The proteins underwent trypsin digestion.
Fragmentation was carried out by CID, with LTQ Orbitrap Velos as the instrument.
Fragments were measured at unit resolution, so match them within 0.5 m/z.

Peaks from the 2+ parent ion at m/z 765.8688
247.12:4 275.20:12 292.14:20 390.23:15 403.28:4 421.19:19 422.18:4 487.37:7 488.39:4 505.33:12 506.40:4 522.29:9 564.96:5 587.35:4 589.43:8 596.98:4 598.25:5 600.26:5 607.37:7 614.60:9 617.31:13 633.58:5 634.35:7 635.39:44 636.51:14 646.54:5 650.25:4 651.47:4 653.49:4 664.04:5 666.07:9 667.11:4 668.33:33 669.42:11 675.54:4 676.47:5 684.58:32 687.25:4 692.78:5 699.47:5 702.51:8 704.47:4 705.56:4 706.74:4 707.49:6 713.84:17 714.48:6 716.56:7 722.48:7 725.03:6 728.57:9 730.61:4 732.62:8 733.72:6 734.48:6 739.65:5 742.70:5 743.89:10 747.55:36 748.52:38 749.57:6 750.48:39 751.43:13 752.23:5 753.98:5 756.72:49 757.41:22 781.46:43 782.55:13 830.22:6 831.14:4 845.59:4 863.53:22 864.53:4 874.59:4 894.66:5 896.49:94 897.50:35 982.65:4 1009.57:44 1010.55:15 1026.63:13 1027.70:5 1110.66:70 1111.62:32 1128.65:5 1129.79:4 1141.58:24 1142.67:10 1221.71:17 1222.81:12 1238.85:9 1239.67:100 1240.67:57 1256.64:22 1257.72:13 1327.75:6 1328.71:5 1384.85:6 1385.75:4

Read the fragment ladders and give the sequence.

Taking the precursor at m/z 765.8688 with its charge of 2+, we get a neutral mass of 1529.723 Da.

Beginning at water plus a proton (19.018), read the y ions from the C-terminus:
y ion 390.23: +371.21 = an unread stretch
y ion 668.33: +278.10 = perhaps D + Y, or F + M, or M + M(+15.99) (order unknown)
y ion 781.46: +113.13 = L/I
y ion 896.49: +115.03 = D
y ion 1009.57: +113.08 = L/I
y ion 1110.66: +101.09 = T
y ion 1239.67: +129.01 = E
Last y ion to whole peptide (MH+): 291.06 = perhaps K/Q + Y (order unknown)

b ions read from the N-terminal end; the starting point is a proton (1.007):
b2 292.14: +291.13 = perhaps K/Q + Y (order unknown)
b3 421.19: +129.05 = E
b4 522.29: +101.10 = T
b5 635.39: +113.10 = L/I
b6 750.48: +115.09 = D
b7 863.53: +113.05 = L/I
b8 1026.63: +163.10 = Y
b9 1141.58: +114.95 = D
b10 1256.64: +115.06 = D
b11 1327.75: +71.11 = A
Step from the last b ion to MH+ less water: 184.97 = perhaps A + N, or G + K/Q (order unknown)

Together the steps give {291.13}ETLDLYDDA{184.97}, with each open stretch written as its mass. L = Leu or Ile.

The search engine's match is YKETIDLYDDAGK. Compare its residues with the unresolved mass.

YK weighs 291.158, for the gap of 291.13.
GK weighs 185.116, for the gap of 184.97.
Calculated mass 1529.725 Da; observed 1529.723 Da.

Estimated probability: 0.99
Explained peaks: y3+ or b2-NH3+ = 275.20, b2+ = 292.14, y4+ = 390.23, b3-H2O+ = 403.28, b3+ = 421.19, b3+ iso1 = 422.18, y5-H2O+ = 487.37, y5+ or b4-NH3+ = 505.33, b4+ = 522.29, a5+ = 607.37, b5-H2O+ = 617.31, b5+ = 635.39, b5+ iso1 = 636.51, y6+ = 668.33, y6+ iso1 = 669.42, y12++ = 684.58, a6+ = 722.48, b6+ = 750.48, b6+ iso1 = 751.43, precursor-H2O++ = 756.72, y7+ = 781.46, y7+ iso1 = 782.55, b7-H2O+ = 845.59, b7+ = 863.53, b7+ iso1 = 864.53, y8+ = 896.49, y8+ iso1 = 897.50, y9+ = 1009.57, y9+ iso1 = 1010.55, b8+ = 1026.63, b8+ iso1 = 1027.70, y10+ = 1110.66, y10+ iso1 = 1111.62, b9+ = 1141.58, b9+ iso1 = 1142.67, y11-H2O+ = 1221.71, y11-H2O+ iso1 = 1222.81, y11+ = 1239.67, y11+ iso1 = 1240.67, b10+ = 1256.64, b10+ iso1 = 1257.72, b11+ = 1327.75, b11+ iso1 = 1328.71